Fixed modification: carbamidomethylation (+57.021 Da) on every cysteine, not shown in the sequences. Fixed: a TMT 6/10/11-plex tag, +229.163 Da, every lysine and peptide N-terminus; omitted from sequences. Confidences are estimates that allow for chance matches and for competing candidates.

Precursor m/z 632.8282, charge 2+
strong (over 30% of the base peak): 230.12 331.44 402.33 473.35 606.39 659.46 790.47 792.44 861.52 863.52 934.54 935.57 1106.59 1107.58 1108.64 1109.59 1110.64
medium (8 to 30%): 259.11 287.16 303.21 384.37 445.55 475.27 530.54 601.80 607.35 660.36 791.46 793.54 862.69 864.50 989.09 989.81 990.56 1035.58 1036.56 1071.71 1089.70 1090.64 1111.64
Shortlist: {"TAAGEMAQTR": 0.99}
Elemental formula: C48[13C]4H90N15[15N]O18S | Error: -2.0 ppm | Matched intensity: 61% | Protein match: peptidylprolyl isomerase (PECAL_2P30640, A0A8J2SNW8) | Location: 61-70 | Protein's organism: Pelagomonas calceolata | Neutral mass: 1263.642 Da
Fragment assignments: 475.27 [y4], 606.39 [y5], 792.44 [y7], 863.52 [y8], 934.54 [y9], 331.44 [b1], 402.33 [b2], 473.35 [b3], 530.54 [b4], 659.46 [b5], 790.47 [b6], 861.52 [b7], 1090.64 [b9], 384.37 [b2-H2O], 607.35 [y5 13C], 660.36 [b5 13C], 791.46 [b6 13C], 793.54 [y7 13C], 862.69 [b7 13C], 864.50 [y8 13C], 935.57 [y9 13C]

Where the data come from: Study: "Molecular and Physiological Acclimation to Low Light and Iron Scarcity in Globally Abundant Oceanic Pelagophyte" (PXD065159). Biological source: Pelagomonas calceolata. Digestion: trypsin. Data were collected with CID fragmentation on LTQ Orbitrap Velos. Low-resolution MS/MS; allow 0.5 m/z on fragment masses.